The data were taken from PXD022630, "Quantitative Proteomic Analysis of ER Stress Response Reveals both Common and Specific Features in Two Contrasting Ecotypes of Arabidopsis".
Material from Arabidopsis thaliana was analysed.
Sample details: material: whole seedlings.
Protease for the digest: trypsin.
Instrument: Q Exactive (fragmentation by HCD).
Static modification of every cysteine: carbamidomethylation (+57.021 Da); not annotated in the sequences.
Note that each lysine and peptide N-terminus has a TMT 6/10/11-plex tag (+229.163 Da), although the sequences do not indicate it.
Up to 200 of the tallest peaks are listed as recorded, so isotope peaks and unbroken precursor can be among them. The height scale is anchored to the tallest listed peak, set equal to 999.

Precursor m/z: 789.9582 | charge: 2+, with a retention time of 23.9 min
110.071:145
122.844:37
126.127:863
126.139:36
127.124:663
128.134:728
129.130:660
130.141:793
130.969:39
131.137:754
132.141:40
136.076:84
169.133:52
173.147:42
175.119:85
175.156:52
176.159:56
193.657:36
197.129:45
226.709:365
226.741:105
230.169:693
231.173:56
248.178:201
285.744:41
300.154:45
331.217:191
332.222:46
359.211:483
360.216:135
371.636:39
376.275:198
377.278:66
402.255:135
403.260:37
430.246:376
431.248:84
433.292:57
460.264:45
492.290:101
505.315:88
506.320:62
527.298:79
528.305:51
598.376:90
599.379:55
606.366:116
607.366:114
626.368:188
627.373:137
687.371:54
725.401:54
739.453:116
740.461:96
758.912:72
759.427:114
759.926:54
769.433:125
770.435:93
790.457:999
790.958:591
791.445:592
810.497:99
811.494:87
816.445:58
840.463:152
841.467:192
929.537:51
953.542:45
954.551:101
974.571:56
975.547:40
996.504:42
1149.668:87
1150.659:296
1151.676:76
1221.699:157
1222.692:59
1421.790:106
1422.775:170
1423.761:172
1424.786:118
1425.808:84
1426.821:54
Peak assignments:
reporter ion 126.127
reporter ion 130.141
reporter ion 131.137
reporter ion 128.134
whole tag 230.169
reporter ion 127.124
reporter ion 129.130
b1 359.211
b2 430.246
y1 376.275
a1 331.217
b4 626.368
y5 840.463
b4 13C 627.373
b1 13C 360.216
a2 402.255
y4 769.433
y3 606.366
b5 739.453
b6 810.497
b5 13C 740.461
y4 13C 770.435
a4 598.376
y2 505.315
b6 13C 811.494
y8 1149.668
b2 13C 431.248
imm Y 136.076
b3 527.298
y1 13C 377.278
y2 13C 506.320
whole tag 13C 231.173
a4 13C 599.379
b3 13C 528.305
a1 13C 332.222
y6 953.542
reporter ion 13C 132.141
a2 13C 403.260
Proposed peptide: EAPVIAYTEK 99%
Modified residues: only the fixed ones
Calculated mass: 1577.9071 Da
Precursor error: -3.3 ppm
Matched intensity: 59%
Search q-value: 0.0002
Observed mass: 1577.902 Da